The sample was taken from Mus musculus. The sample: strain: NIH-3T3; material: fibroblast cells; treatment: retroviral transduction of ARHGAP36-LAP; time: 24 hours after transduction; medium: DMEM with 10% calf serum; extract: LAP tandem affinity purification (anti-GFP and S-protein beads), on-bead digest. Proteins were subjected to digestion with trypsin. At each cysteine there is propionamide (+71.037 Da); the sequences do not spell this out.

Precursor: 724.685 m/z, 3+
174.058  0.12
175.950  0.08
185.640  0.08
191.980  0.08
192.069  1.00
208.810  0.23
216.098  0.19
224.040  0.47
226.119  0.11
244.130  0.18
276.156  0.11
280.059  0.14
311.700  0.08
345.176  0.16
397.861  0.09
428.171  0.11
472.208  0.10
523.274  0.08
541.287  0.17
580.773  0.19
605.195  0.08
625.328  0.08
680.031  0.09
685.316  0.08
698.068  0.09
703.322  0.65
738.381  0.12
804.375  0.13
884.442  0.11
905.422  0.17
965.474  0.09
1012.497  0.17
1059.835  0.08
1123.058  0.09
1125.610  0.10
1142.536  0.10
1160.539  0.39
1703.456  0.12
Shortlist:
  DKTPVQSQQPSATTPSGADEK	good
Modifications: none | Molecular formula: C89H146N26O37 | Calculated monoisotopic mass: 2171.0342 Da | Protein: 26S proteasome non-ATPase regulatory subunit 2 (Psmd2, Q8VDM4) | Neutral mass: 2171.033 Da
Matched peaks: y7 = 703.322 | y12 = 1160.539 | internal QS = 216.098 | y12++ = 580.773 | b2 = 244.130 | b9 = 1012.497 | y9 = 905.422 | b3 = 345.176 | y8 = 804.375 | b7-H2O = 738.381 | y2 = 276.156 | b8 = 884.442 | b2-H2O = 226.119 | y12-H2O = 1142.536 | y7-H2O = 685.316